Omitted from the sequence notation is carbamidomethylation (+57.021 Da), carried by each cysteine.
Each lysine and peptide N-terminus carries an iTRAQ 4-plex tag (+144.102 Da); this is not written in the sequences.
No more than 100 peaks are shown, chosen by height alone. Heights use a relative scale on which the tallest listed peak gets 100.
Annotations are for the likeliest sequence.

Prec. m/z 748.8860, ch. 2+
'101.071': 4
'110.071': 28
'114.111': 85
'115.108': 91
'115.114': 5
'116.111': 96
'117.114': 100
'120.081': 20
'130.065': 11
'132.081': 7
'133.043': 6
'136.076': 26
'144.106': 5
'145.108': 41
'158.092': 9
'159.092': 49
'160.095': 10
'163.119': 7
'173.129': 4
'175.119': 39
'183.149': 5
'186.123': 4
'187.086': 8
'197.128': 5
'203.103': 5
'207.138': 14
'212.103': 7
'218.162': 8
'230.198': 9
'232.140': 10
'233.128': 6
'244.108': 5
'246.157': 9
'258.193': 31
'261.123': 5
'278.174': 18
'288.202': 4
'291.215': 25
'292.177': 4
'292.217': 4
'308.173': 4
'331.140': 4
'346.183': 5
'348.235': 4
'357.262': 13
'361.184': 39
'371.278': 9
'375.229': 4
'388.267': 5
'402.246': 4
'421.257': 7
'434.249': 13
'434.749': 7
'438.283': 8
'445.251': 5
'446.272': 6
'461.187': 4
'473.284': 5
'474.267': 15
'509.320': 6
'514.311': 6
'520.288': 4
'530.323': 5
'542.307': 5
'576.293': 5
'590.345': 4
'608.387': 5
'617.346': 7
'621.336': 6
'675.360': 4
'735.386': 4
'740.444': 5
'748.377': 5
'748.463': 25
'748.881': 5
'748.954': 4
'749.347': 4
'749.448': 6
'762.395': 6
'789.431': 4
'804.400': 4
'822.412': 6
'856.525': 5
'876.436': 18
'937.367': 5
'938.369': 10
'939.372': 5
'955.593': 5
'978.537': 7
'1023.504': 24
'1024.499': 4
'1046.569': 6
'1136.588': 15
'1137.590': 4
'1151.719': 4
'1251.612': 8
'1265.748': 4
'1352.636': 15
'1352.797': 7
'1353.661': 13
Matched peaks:
114.111: reporter
115.108: reporter
115.114: reporter
116.111: reporter
117.114: reporter
120.081: immonium F
145.108: whole tag
158.092: y1-NH3+
175.119: y1+
218.162: a1+
232.140: y2+
246.157: b1+
361.184: b2+
445.251: y4+
446.272: a3+
474.267: b3+
576.293: y5+
621.336: b4+
675.360: y6+
735.386: b5+
748.881: p++
762.395: y7+
804.400: b6-H2O+
822.412: b6+
876.436: y8+
1023.504: y9+
1024.499: y9+ M+1
1136.588: y10+
1137.590: y10+ M+1
1251.612: y11+
Match: TDLFNSVMNVGR
Confidence: 0.99
Modifications: only the fixed ones; Monoisotopic mass: 1495.7575 Da; Intensity explained: 54%; Cleavages seen: 10 of 11; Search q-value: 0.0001; Protein match: Ropporin-1 (Ropn1, Q9ESG2); Protein positions: 101-112; Organism: Mus musculus; Observed mass: 1495.757 Da; Termini: one end was not made by the enzyme; Stretches of unproven order: N9-V10

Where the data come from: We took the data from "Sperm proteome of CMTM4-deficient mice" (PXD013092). Sampled organism(s): Mus musculus. Protein cleavage by trypsin. Recorded on Q Exactive.